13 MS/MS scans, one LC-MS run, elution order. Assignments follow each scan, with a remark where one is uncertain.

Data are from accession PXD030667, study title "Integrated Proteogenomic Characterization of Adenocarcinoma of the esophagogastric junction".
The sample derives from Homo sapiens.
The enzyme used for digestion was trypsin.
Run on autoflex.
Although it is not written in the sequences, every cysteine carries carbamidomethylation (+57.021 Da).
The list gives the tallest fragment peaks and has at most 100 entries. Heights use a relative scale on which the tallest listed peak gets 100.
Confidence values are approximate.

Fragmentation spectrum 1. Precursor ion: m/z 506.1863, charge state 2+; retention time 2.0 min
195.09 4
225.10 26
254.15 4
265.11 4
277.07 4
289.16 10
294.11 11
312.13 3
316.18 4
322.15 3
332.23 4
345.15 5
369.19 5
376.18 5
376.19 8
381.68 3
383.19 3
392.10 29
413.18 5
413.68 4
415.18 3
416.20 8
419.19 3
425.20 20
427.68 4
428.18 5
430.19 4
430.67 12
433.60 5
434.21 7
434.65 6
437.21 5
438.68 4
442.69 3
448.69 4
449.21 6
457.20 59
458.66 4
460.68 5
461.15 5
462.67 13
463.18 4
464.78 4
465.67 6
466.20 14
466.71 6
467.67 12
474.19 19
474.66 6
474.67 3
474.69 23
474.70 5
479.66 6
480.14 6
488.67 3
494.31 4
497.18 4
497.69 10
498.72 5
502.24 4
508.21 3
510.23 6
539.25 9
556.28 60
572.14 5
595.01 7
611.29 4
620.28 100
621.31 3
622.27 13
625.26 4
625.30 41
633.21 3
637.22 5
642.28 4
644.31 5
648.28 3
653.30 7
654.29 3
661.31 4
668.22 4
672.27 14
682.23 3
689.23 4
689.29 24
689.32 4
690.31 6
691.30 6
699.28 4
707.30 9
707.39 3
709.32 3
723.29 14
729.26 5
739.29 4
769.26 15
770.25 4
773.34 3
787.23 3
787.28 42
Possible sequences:
1. SHS(ph)PM(ox)SNR	secure
Mods: phosphorylation on S3 and oxidation on M5 | Calculated monoisotopic mass: 1010.3641 Da | Matched intensity: 50% | Bonds covered: 5 of 7 | Measured neutral mass: 1010.358 Da
Identified fragments:
mz,ion
620.28,y5
556.28,y5-CH4SO
457.20,precursor-H3PO4++
787.28,y6
392.10,b3
225.10,b2
689.29,y6-H3PO4
474.69,precursor-CH4SO++ isotope
474.19,precursor-CH4SO++
769.26,y6-H2O
462.67,y7++
430.67,y7-CH4SO++
294.11,b3-H3PO4
289.16,y2
376.19,y3
345.15,y6-H3PO4++
497.18,precursor-H2O++
413.68,y7-H3PO4++
770.25,y6-NH3
739.29,b7-H3PO4

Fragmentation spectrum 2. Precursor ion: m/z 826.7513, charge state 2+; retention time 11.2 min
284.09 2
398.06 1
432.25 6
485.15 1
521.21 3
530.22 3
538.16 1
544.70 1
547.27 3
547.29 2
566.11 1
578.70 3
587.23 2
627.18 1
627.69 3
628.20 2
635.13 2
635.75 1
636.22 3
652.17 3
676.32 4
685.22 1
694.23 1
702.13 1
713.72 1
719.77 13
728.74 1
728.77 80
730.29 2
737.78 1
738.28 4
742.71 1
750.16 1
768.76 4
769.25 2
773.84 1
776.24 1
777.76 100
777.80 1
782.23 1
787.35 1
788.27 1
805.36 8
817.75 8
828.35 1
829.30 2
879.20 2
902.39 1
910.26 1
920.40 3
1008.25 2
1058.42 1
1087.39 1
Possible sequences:
1. (pyro)-QGDDS(ph)S(ph)DEEDKER	secure
Mods: cyclisation to pyroglutamate on the N-terminus, phosphorylation on S5 and phosphorylation on S6 | Calculated monoisotopic mass: 1651.4924 Da | Matched intensity: 52% | Bonds covered: 8 of 12 | Measured neutral mass: 1651.488 Da
Identified fragments:
mz,ion
777.76,precursor-H3PO4++
817.75,precursor-H2O++
805.36,y6
432.25,y3
676.32,y5
636.22,y10-H3PO4++
627.69,y9++
920.40,y7
578.70,y9-H3PO4++
547.27,y4
1008.25,b9-H3PO4
284.09,b3
879.20,b8-H3PO4
635.13,b6-H3PO4
787.35,y6-H2O
902.39,y7-H2O
566.11,b5
398.06,internal-DDS(ph)
750.16,b7-H3PO4
1087.39,y8

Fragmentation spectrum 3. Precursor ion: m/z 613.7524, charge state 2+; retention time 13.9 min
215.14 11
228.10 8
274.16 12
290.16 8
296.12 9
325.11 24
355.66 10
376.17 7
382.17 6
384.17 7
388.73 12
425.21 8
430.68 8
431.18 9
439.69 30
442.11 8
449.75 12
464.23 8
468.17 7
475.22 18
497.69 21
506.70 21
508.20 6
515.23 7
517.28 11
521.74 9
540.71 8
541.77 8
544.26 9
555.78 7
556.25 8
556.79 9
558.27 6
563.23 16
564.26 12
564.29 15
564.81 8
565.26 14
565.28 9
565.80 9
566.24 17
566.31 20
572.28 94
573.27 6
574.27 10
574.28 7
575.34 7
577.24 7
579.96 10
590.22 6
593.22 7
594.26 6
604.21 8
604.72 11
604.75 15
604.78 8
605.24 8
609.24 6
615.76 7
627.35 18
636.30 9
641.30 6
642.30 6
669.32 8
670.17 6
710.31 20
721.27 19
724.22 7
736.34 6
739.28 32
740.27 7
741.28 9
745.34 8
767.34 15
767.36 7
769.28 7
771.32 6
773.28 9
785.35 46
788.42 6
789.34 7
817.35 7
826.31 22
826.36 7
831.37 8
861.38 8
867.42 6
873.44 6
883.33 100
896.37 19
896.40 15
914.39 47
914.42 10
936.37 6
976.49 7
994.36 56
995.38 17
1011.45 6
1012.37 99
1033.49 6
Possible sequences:
1. TIEGSS(ph)PADNR	secure
Mods: phosphorylation on S6 | Calculated monoisotopic mass: 1225.4976 Da | Matched intensity: 45% | Bonds covered: 7 of 10 | Measured neutral mass: 1225.490 Da
Identified fragments:
mz,ion
883.33,y8
1012.37,y9
572.28,y5
994.36,y9-H2O
914.39,y9-H3PO4
785.35,y8-H3PO4
739.28,y6
826.31,y7
506.70,y9++
497.69,y9-H2O++
721.27,y6-H2O
475.22,y4
563.23,y10++
604.75,precursor-H2O++
215.14,b2
605.24,precursor-NH3++
641.30,y6-H3PO4

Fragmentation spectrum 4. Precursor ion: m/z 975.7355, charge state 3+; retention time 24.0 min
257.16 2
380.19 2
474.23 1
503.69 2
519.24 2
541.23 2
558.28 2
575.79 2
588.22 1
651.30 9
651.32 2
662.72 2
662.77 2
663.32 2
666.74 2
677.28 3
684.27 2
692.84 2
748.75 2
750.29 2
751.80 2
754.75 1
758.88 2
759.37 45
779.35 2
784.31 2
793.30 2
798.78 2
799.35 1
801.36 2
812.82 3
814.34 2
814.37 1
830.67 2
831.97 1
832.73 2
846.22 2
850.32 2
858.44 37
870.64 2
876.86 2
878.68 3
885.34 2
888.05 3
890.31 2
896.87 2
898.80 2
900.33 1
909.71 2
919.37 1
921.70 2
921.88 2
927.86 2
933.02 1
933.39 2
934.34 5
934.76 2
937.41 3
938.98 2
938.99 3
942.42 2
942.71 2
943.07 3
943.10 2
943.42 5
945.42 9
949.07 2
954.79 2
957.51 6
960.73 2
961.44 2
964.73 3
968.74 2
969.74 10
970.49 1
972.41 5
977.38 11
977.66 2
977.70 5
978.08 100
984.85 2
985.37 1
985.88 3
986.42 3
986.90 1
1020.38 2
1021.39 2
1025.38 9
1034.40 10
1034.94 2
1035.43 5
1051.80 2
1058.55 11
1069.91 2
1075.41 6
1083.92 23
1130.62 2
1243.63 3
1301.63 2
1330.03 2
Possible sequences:
1. S(ph)PSPGPNHTSNSSNAS(ph)NATVVPQNSSAR	outside chance
2. S(ph)PSPGPNHTSNSS(ph)NASNATVVPQNSSAR	outside chance
3. SPS(ph)PGPNHTSNSSNAS(ph)NATVVPQNSSAR	outside chance
4. S(ph)PSPGPNHTSNS(ph)SNASNATVVPQNSSAR	outside chance
Localization is not certain.
Measured neutral mass: 2924.185 Da
Identified fragments for the first candidate:
mz,ion
759.37,y7
858.44,y8
1083.92,b21++
1058.55,y10
969.74,precursor-H2O+++
1034.40,b20++
957.51,y9
1075.41,b21-NH3++
934.34,b18++
1243.63,y12
885.34,b18-H3PO4++
984.85,b19++
942.42,y18++
380.19,y7++
890.31,b17-NH3++
1034.94,b21-H3PO4++

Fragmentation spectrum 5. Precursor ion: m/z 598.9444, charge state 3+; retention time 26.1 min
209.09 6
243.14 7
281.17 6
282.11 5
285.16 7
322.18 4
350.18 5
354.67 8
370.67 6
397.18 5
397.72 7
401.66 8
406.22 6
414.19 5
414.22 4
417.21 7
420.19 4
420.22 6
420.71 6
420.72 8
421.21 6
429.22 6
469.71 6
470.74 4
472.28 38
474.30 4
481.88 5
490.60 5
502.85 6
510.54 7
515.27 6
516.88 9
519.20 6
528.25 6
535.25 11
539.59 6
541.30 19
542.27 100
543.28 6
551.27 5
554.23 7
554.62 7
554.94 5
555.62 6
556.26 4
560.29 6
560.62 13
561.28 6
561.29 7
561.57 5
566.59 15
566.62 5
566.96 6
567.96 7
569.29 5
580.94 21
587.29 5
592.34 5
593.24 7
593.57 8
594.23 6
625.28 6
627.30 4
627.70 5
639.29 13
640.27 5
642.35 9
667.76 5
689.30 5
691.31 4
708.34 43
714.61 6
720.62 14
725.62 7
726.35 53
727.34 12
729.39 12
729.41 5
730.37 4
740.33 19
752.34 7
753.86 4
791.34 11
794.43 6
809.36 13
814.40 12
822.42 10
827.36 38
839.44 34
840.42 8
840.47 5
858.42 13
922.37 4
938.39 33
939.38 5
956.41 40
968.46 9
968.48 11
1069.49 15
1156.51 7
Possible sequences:
1. RQEQPSIESTS(ph)PISR	secure
Mods: phosphorylation on S11 | Calculated monoisotopic mass: 1793.8309 Da | Matched intensity: 55% | Bonds covered: 8 of 14 | Measured neutral mass: 1793.811 Da
Identified fragments:
mz,ion
542.27,b4
726.35,b6
708.34,b6-H2O
956.41,y8
472.28,y4
827.36,y7
839.44,b7
938.39,y8-H2O
740.33,y6
541.30,y5-H3PO4
1069.49,y9
809.36,y7-H2O
858.42,y8-H3PO4
639.29,y5
729.39,y7-H3PO4
968.48,b8
535.25,y9++
822.42,b7-NH3
642.35,y6-H3PO4
354.67,b6-H2O++
1156.51,y10
528.25,b9++
420.22,b7++
469.71,y8-H2O++
370.67,y6++
397.18,b3-NH3
414.19,y7++
939.38,y8-NH3
627.30,y11++

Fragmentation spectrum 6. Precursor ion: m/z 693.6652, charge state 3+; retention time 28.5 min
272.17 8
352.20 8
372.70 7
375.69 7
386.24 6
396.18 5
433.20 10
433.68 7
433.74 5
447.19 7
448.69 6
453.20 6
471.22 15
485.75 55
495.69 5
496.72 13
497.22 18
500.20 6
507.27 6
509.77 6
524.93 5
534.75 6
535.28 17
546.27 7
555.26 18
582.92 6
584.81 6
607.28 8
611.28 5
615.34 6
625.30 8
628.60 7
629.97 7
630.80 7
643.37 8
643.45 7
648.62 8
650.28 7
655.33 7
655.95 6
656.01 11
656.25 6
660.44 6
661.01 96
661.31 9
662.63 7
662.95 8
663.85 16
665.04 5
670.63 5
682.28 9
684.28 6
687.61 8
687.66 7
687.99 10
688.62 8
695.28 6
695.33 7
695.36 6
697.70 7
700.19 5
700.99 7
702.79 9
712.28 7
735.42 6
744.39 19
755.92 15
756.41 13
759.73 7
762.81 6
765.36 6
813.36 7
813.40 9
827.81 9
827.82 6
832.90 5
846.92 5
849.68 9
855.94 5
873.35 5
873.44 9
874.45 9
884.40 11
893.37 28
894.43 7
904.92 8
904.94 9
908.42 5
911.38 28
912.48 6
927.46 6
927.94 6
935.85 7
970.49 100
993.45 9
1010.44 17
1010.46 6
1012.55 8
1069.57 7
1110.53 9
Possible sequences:
1. AVPAQEVKM(ox)VVPEDQS(ph)KK	uncertain
Measured neutral mass: 2077.974 Da
Identified fragments:
mz,ion
970.49,b9
661.01,precursor-H3PO4+++
485.75,b9++
911.38,y7
893.37,y7-H2O
555.26,y9++
497.22,y8-NH3++
535.28,b10++
496.72,y8-H2O++
687.99,precursor-NH3+++
813.40,y7-H3PO4
546.27,y9-H2O++
1069.57,b10
447.19,y7-H2O++
687.66,precursor-H2O+++
695.36,b7
912.48,y8-H3PO4
1010.46,y8

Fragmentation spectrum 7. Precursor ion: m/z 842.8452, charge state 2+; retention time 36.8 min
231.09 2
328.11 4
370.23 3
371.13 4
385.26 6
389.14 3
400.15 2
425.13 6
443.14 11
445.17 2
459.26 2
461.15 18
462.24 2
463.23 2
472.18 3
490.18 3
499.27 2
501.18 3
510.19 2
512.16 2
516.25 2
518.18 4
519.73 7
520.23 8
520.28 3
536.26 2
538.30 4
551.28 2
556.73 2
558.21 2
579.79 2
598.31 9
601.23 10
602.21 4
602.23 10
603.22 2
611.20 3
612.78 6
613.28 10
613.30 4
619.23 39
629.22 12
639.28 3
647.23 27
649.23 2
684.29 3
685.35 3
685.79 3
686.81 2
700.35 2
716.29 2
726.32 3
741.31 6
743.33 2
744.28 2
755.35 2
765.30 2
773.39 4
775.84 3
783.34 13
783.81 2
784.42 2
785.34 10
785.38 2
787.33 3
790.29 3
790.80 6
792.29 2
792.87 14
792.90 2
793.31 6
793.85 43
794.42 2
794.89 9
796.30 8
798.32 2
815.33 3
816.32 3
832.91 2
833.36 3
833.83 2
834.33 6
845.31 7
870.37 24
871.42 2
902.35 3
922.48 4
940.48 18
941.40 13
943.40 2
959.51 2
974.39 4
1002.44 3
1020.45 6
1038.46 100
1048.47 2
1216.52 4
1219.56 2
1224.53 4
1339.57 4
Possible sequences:
1. EESDWPASGSSS(ph)PLR	favoured
2. EESDWPASGSS(ph)SPLR	outside chance
Localization is not certain.
Measured neutral mass: 1683.676 Da
Identified fragments for the first candidate:
mz,ion
1038.46,y10
793.85,precursor-H3PO4++
619.23,a5
647.23,b5
870.37,y8
940.48,y10-H3PO4
461.15,b4
941.40,y9
783.34,y7
629.22,b5-H2O
443.14,b4-H2O
520.23,y10++ isotope
519.73,y10++
385.26,y3
612.78,y11++
1020.45,y10-H2O
834.33,precursor-NH3++
1224.53,y11
1339.57,y12
902.35,b8
389.14,internal-SDW
685.35,y7-H3PO4
816.32,b7 isotope
639.28,y5
815.33,b7
726.32,y6
716.29,a6
833.83,precursor-H2O++
744.28,b6

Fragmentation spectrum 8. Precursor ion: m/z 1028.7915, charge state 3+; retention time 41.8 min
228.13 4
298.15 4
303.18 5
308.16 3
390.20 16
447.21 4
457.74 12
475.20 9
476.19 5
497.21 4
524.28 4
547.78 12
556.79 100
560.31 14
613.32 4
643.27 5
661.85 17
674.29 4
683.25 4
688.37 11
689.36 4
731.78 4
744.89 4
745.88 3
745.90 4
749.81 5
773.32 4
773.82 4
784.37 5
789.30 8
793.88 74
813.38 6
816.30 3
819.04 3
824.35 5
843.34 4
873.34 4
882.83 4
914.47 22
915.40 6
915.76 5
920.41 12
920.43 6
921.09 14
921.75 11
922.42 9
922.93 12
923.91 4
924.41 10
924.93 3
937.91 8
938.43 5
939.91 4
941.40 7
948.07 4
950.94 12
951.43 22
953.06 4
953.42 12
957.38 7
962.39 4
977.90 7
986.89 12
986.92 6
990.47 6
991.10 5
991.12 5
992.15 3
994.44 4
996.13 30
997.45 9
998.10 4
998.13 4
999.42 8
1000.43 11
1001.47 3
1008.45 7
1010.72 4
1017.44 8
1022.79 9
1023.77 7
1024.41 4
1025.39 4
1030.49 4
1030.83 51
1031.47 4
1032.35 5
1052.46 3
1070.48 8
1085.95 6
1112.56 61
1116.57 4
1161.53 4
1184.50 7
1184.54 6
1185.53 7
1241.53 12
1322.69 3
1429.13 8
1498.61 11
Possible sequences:
1. QVPGAAGDSSEANGPCPS(ph)PIPTPEQGLSQR	probable
Mods: phosphorylation on S18 | Calculated monoisotopic mass: 3083.3656 Da | Matched intensity: 53% | Bonds covered: 15 of 29 | Measured neutral mass: 3083.353 Da
Identified fragments:
mz,ion
556.79,y10++
793.88,y14++
1112.56,y10
996.13,precursor-H3PO4+++
914.47,y8
661.85,y12++
390.20,y3
560.31,y5
457.74,y8++
547.78,y10-H2O++
950.94,y17++
1241.53,b14
922.93,y16++ isotope
688.37,y6
1498.61,b16
1022.79,precursor-H2O+++
922.42,y16++
475.20,internal-PS(ph)PI
999.42,b11
1070.48,b12
1429.13,y28++
1184.50,b13
303.18,y2
524.28,b6
228.13,b2
744.89,y14-H3PO4++
613.32,y11++
308.16,b3-NH3
1322.69,y12
1052.46,b12-H2O

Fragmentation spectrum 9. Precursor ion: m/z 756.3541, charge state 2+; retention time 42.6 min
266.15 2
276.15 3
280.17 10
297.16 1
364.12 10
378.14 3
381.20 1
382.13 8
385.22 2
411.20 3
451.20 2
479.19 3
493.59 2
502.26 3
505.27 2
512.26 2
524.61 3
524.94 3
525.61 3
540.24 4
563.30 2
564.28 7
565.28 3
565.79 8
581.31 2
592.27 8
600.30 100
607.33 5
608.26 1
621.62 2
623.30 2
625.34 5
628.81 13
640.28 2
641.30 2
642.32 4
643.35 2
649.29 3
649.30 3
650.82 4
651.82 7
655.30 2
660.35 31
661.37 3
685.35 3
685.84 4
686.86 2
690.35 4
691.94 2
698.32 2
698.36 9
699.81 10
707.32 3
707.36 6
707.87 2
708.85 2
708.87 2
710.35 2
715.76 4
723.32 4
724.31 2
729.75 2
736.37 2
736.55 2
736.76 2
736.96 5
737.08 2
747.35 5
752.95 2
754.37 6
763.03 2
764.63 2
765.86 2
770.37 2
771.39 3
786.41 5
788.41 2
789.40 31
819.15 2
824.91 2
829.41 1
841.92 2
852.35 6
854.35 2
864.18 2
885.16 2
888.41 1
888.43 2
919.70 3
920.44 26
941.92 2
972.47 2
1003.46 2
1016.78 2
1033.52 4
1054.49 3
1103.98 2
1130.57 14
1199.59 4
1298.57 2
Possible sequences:
1. ITS(ph)PLMEPSSIEK	secure
Mods: phosphorylation on S3 | Calculated monoisotopic mass: 1510.6990 Da | Matched intensity: 61% | Bonds covered: 9 of 12 | Measured neutral mass: 1510.694 Da
Identified fragments:
mz,ion
600.30,y11-H3PO4++
789.40,y7
660.35,y6
920.44,y8
1130.57,y10
699.81,y12++
364.12,b3-H2O
592.27,b5
382.13,b3
565.79,y10++
707.36,precursor-H3PO4++
754.37,b7-H3PO4
852.35,b7
747.35,precursor-H2O++
625.34,b6-H3PO4
1199.59,y11-H3PO4
723.32,b6
650.82,y12-H3PO4++
1033.52,y9
479.19,b4
771.39,y7-H2O
378.14,internal-S(ph)PL
649.29,y11++
276.15,y2
563.30,y5
451.20,a4
640.28,y11-H2O++

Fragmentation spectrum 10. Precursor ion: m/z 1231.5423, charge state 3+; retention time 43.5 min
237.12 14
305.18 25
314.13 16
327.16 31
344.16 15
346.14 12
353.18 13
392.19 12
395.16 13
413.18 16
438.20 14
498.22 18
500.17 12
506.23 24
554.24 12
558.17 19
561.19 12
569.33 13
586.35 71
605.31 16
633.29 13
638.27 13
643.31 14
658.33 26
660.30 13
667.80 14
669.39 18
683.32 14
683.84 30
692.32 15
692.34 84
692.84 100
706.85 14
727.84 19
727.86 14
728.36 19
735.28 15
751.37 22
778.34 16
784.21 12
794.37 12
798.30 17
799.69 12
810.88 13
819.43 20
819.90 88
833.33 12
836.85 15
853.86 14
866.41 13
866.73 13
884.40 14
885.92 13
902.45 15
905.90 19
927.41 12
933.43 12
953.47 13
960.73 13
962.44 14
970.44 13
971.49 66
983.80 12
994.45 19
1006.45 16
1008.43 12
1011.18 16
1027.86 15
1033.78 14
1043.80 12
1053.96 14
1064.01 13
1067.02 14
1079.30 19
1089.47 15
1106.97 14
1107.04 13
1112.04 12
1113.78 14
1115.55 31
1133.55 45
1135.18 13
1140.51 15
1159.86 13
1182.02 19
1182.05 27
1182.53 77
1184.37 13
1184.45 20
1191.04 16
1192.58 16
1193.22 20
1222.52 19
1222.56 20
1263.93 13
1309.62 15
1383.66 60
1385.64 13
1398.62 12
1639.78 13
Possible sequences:
1. (ac)-AEPSAATQSHSISSS(ph)SFGAEPSAPGGGGSPGACPALGTK	outside chance
2. (ac)-AEPSAATQSHSISSSS(ph)FGAEPSAPGGGGSPGACPALGTK	outside chance
3. (ac)-AEPSAATQSHSISS(ph)SSFGAEPSAPGGGGSPGACPALGTK	outside chance
4. (ac)-AEPSAATQSHSIS(ph)SSSFGAEPSAPGGGGSPGACPALGTK	outside chance
Localization is not certain.
Measured neutral mass: 3691.605 Da
Identified fragments for the first candidate:
mz,ion
692.84,y16++ isotope
819.90,y19++
692.34,y16++
586.35,y6
971.49,y10
1383.66,y16
1115.55,y12
327.16,internal-PSAA
305.18,y3
1222.56,b12
498.22,b5
314.13,internal-EPS
413.18,internal-PGGGGS
1309.62,b13
683.32,y16-H2O++
884.40,y20++
727.86,y17++
353.18,internal-PSAP
569.33,y6-NH3
810.88,y19-H2O++
554.24,internal-PGACPA

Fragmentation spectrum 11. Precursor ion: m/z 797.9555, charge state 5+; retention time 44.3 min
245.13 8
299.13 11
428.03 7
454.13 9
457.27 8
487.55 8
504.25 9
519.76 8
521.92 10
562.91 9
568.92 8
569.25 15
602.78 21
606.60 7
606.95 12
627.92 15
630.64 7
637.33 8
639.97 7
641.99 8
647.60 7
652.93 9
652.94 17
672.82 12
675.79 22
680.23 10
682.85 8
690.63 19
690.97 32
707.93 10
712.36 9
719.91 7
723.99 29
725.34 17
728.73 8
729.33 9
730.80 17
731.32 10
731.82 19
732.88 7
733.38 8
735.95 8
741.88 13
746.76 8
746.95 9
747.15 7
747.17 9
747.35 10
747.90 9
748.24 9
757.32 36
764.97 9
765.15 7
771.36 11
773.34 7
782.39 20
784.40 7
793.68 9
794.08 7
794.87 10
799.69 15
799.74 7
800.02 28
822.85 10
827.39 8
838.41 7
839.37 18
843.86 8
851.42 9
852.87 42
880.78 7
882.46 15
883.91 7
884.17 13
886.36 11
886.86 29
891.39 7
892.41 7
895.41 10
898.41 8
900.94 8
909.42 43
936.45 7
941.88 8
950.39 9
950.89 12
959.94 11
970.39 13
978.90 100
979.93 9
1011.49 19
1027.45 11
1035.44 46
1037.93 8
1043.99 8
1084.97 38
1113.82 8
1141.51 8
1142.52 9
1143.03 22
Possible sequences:
1. ASS(ph)AGPEGGGVRPEQPFIVLGQEEYGEHHSSIMHCR	uncertain
2. AS(ph)SAGPEGGGVRPEQPFIVLGQEEYGEHHSSIMHCR	uncertain
Localization is not certain.
Measured neutral mass: 3984.741 Da
Identified fragments for the first candidate:
mz,ion
978.90,y16++
1035.44,y17++
909.42,b18++
852.87,b17++
1084.97,y18++
757.32,y12++
690.97,y17+++ isotope
675.79,y11++
690.63,y17+++
652.94,y16+++
730.80,b15++
970.39,y16-NH3++
950.89,y15++ isotope
886.36,y14++
299.13,b4-H3PO4
1027.45,y8
680.23,b7
454.13,b5
950.39,y15++
712.36,internal-PEQPFI
843.86,b17-H2O++
457.27,internal-PFIV
941.88,y15-NH3++
1141.51,y19++
1043.99,b21++

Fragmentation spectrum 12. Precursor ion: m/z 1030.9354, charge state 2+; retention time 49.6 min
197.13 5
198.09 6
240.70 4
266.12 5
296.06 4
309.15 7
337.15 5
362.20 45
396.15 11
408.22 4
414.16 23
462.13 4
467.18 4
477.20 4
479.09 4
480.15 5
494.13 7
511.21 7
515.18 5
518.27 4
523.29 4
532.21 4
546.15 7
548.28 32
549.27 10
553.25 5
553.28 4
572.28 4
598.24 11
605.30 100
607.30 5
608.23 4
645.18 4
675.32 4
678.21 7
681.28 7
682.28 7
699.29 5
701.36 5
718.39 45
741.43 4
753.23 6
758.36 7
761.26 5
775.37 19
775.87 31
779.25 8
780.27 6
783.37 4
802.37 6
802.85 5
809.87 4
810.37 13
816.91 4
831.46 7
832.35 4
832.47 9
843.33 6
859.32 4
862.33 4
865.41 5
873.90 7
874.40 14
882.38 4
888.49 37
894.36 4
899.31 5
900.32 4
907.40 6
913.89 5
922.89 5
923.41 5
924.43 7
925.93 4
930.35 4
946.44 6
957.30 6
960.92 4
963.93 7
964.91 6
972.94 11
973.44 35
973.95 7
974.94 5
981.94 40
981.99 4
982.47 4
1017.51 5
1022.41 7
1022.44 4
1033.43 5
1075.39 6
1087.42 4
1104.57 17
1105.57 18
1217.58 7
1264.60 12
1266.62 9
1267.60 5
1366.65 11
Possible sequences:
1. DTQS(ph)PSTCSEGLLGWSQK	secure
Mods: phosphorylation on S4 | Calculated monoisotopic mass: 2059.8558 Da | Matched intensity: 58% | Bonds covered: 10 of 17 | Measured neutral mass: 2059.856 Da
Identified fragments:
mz,ion
605.30,y5
362.20,y3
718.39,y6
981.94,precursor-H3PO4++
888.49,y8
548.28,y4
775.87,y14++ isotope
414.16,b4-H3PO4
775.37,y14++
1105.57,y10 isotope
1104.57,y10
874.40,y16-H3PO4++ isotope
1264.60,y11
598.24,b6-H3PO4
779.25,b7-H2O
831.46,y7
873.90,y16-H3PO4++
494.13,b4-H2O
924.43,y17-H3PO4++
511.21,b5-H3PO4
678.21,b6-H2O
1022.41,precursor-NH3++
964.91,y17-NH3++
957.30,b8
1075.39,b10-H3PO4
922.89,y16++
701.36,y6-NH3
699.29,b7-H3PO4
913.89,y16-H2O++
809.87,y15-H3PO4++
859.32,b8-H3PO4

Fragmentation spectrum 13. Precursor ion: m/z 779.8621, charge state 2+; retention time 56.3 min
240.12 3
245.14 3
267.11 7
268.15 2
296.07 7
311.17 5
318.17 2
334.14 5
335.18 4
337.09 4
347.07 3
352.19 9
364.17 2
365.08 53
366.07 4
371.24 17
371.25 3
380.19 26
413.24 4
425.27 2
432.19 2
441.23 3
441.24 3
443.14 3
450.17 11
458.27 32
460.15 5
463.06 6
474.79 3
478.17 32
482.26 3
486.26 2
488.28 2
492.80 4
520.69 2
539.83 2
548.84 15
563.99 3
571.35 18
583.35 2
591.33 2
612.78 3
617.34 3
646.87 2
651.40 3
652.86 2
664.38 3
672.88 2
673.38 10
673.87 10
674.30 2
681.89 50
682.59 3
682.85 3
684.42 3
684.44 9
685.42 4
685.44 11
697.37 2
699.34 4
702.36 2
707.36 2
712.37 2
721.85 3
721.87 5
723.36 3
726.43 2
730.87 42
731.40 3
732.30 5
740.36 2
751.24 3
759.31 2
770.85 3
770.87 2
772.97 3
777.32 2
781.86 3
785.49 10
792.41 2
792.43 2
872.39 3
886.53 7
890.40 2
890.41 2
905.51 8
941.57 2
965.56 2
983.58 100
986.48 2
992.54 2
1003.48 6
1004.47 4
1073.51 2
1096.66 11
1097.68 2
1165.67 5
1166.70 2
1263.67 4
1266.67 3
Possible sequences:
1. S(ph)QS(ph)LPTTLLSPVR	secure
Mods: phosphorylation on S1 and phosphorylation on S3 | Calculated monoisotopic mass: 1557.7205 Da | Matched intensity: 54% | Bonds covered: 9 of 12 | Measured neutral mass: 1557.710 Da
Identified fragments:
mz,ion
983.58,y9
365.08,b3-H3PO4
730.87,precursor-H3PO4++
458.27,y4
478.17,b4-H3PO4
571.35,y5
371.24,y3
548.84,y10++
1096.66,y10
785.49,y7
684.44,y6
296.07,b2
886.53,y8
1003.48,b9-H3PO4
463.06,b3
1263.67,y11
413.24,internal-LPTT
441.24,y4-NH3
770.87,precursor-H2O++
777.32,b7-H3PO4
583.35,y11-H3PO4++
539.83,y10-H2O++
890.40,b8-H3PO4